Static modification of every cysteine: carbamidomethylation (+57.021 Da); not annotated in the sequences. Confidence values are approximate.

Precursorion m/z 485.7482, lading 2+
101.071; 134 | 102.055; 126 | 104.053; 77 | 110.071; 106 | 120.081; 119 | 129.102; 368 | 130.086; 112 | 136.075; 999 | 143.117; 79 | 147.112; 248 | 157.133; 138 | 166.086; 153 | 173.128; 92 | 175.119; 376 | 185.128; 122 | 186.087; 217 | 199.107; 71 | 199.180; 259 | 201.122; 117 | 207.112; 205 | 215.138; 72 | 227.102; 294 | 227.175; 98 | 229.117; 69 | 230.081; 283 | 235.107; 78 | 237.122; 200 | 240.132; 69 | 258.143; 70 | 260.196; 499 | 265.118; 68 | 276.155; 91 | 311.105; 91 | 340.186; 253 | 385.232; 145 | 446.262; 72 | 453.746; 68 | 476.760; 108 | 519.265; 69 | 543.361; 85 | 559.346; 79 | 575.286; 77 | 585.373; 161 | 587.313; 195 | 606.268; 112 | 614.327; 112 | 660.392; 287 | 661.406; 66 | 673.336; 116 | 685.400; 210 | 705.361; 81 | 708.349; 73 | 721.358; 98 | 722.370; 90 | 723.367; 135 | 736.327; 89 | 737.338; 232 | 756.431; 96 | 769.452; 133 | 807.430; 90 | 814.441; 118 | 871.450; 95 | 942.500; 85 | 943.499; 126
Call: YM(+15.99)TIAVEK (prob. 0.99)
PTMs: oxidation on M2; Intensity explained: 28%; Bonds covered: 6 of 7; Order not shown by the fragments: A5-V6
Annotation:
101.071; 134 ? | 102.055; 126 imm E | 104.053; 77 imm M | 110.071; 106 ? | 120.081; 119 ? | 129.102; 368 y1-H2O | 130.086; 112 y1-NH3 | 136.075; 999 imm Y | 143.117; 79 ? | 147.112; 248 y1 | 157.133; 138 ? | 166.086; 153 ? | 173.128; 92 ? | 175.119; 376 ? | 185.128; 122 ? | 186.087; 217 ? | 199.107; 71 ? | 199.180; 259 ? | 201.122; 117 ? | 207.112; 205 ? | 215.138; 72 ? | 227.102; 294 ? | 227.175; 98 ? | 229.117; 69 ? | 230.081; 283 ? | 235.107; 78 ? | 237.122; 200 ? | 240.132; 69 ? | 258.143; 70 y2-H2O | 260.196; 499 ? | 265.118; 68 ? | 276.155; 91 y2 | 311.105; 91 b2 | 340.186; 253 ? | 385.232; 145 ? | 446.262; 72 y4 | 453.746; 68 precursor-CH4SO(2+) | 476.760; 108 ? | 519.265; 69 ? | 543.361; 85 ? | 559.346; 79 y5 | 575.286; 77 ? | 585.373; 161 ? | 587.313; 195 ? | 606.268; 112 ? | 614.327; 112 ? | 660.392; 287 y6 | 661.406; 66 ? | 673.336; 116 ? | 685.400; 210 ? | 705.361; 81 ? | 708.349; 73 ? | 721.358; 98 ? | 722.370; 90 ? | 723.367; 135 ? | 736.327; 89 ? | 737.338; 232 ? | 756.431; 96 ? | 769.452; 133 ? | 807.430; 90 y7 | 814.441; 118 ? | 871.450; 95 ? | 942.500; 85 ? | 943.499; 126 ?

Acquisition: Proteins were proteolysed with trypsin. Fragmentation by HCD; spectra measured on Orbitrap Exploris 480.